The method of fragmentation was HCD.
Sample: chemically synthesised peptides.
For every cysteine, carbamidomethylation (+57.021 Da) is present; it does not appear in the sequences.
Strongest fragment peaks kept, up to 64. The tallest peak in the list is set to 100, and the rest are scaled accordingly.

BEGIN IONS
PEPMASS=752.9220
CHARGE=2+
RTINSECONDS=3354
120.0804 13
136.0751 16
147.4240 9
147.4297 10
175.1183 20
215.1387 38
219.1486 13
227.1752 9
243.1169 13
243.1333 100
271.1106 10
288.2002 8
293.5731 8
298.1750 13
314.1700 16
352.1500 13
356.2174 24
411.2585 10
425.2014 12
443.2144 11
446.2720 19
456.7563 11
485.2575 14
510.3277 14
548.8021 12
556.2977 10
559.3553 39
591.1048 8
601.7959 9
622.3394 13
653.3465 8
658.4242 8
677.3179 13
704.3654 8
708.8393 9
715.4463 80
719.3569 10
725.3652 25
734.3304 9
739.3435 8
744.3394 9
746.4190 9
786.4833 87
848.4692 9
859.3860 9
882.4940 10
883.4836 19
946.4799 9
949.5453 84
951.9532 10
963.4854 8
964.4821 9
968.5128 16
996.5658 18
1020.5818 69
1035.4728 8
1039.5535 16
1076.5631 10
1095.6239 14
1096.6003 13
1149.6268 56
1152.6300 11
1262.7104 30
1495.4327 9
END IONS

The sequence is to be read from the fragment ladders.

For precursor m/z 752.9220 and charge 2+: neutral mass 1503.829 Da.

Starting from water plus a proton (19.018), the y series reads from the C-terminus:
y1 175.1183: +156.1005 = R
y2 288.2002: +113.0819 = L/I
y4 446.2720: +158.0718 = a gap that fits A + S, or G + T (order open)
y5 559.3553: +113.0833 = L/I
y6 658.4242: +99.0689 = V
y7 715.4463: +57.0221 = G
y8 786.4833: +71.0370 = A
y9 949.5453: +163.0620 = Y
y10 1020.5818: +71.0365 = A
y11 1149.6268: +129.0450 = E
y12 1262.7104: +113.0836 = L/I
Difference between MH+ and the last y ion: 242.13 = a gap that fits E + L/I, or K + N (order open)

b series (read from the N-terminus; start 1.007, a proton):
b2 243.1333: +242.1260 = a gap that fits E + L/I, or K + N (order open)
b3 356.2174: +113.0841 = L/I
b4 485.2575: +129.0401 = E
b5 556.2977: +71.0402 = A
b6 719.3569: +163.0592 = Y
b? 946.4799: +227.1230 = a gap that fits A + R, or L/I + N, or Q + V (order open)

Result: <242.1260>LEAYAGVL<158.0718>LR, incomplete where a mass is shown. Each L may be isoleucine.

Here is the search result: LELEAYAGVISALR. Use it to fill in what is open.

The gap of 242.1260 is LE, calculated 242.127.
The gap of 158.0718 is SA, calculated 158.069.
The peptide's calculated mass is 1503.830 Da.

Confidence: 99%
Annotation: 136.0751 -> imm(Y), 175.1183 -> y1, 215.1387 -> a2, 243.1333 -> b2, 288.2002 -> y2, 314.1700 -> internal-LEA, 356.2174 -> b3, 443.2144 -> internal-ELEA, 446.2720 -> y4, 485.2575 -> b4, 556.2977 -> b5, 559.3553 -> y5, 658.4242 -> y6, 715.4463 -> y7, 719.3569 -> b6, 786.4833 -> y8, 946.4799 -> b9, 949.5453 -> y9, 1020.5818 -> y10, 1149.6268 -> y11, 1262.7104 -> y12